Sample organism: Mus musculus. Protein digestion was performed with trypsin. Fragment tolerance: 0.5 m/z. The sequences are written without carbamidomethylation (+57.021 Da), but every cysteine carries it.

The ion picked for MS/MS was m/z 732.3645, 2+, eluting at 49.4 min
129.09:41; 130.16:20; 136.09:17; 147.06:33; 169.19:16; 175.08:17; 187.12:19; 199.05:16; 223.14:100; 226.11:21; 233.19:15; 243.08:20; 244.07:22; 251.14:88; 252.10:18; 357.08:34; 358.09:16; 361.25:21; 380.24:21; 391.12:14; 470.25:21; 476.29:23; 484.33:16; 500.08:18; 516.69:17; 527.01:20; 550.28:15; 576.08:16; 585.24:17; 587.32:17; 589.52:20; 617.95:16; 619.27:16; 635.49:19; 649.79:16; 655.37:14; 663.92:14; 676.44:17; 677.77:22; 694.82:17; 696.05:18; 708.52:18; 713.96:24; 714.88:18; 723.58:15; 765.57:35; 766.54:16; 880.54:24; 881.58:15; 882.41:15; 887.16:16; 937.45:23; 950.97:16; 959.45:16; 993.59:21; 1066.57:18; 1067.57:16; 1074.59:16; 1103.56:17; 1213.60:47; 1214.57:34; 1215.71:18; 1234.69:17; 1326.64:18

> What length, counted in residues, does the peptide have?
It contains 12 residues.

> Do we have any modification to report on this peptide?
Negative.

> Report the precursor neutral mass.
Multiplying (m/z − 1.00728) by 2 gives a neutral mass of 1462.714 Da.

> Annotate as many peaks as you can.
147.06 y1 +K
361.25 y3 +TL
476.29 y4 +D
676.44 y6 +SL
937.45 y8 +TC
1066.57 y9 +E
1213.60 y10 +F
1326.64 y11 +L
663.92 y11(2+)
251.14 b2 +HL
1103.56 b9
129.09 y1-18
233.19 b2-18
380.24 b3-18
223.14 a2
723.58 parent-18(2+)
1214.57 y10 iso1

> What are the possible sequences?
HLFETCSLDTLK
Match confidence: 99%

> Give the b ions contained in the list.
b2 and b9.

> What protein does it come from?
Xin actin-binding repeat-containing protein 1 (Xirp1, O70373), residues 347 to 358.